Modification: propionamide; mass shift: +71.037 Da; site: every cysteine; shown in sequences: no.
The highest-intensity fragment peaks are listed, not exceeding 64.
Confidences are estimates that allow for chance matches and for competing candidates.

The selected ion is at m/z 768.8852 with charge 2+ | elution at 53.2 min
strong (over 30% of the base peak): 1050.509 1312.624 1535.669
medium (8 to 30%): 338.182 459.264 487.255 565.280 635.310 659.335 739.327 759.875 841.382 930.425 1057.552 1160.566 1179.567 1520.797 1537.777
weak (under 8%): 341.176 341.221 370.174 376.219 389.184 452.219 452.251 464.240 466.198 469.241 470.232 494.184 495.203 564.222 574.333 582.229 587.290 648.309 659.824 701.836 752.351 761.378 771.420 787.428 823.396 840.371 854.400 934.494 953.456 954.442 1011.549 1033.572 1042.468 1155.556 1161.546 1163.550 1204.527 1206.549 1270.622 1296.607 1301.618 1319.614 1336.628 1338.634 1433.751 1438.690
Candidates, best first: {"VTGTQPITCTWMK": "almost certain, 99%"}
PTMs: only the fixed ones
Monoisotopic mass: 1535.7476 Da
Precursor mass error: +5.3 ppm
Bonds covered: 7 of 12
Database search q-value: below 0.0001
Organism: Homo sapiens
Precursor neutral mass: 1535.756 Da
Assignments: y8 at 1050.509, y9-H2O at 1160.566, y4 at 565.280, b5 at 487.255, p-H2O(2+) at 759.875, y5 at 739.327, b5-H2O at 469.241, y6 at 840.371, b4-H2O at 341.176, y7 at 953.456, y3 at 464.240, b5-NH3 at 470.232, y11-NH3 at 1319.614, y11-H2O(2+) at 659.824, int(ITC) at 389.184, y11 at 1336.628, y9-NH3 at 1161.546

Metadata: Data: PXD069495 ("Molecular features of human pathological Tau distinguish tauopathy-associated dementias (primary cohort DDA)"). Sample origin: Homo sapiens. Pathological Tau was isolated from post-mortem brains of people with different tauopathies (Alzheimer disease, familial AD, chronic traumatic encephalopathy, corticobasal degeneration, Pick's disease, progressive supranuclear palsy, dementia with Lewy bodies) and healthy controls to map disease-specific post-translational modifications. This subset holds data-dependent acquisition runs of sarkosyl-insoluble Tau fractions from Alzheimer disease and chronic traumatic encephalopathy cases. Sample details: material: cerebral cortex; clinical group: Alzheimer disease; extract: sarkosyl-insoluble fraction. Enzymatic digestion was performed using trypsin. The mass spectrometer used for acquisition was timsTOF Pro.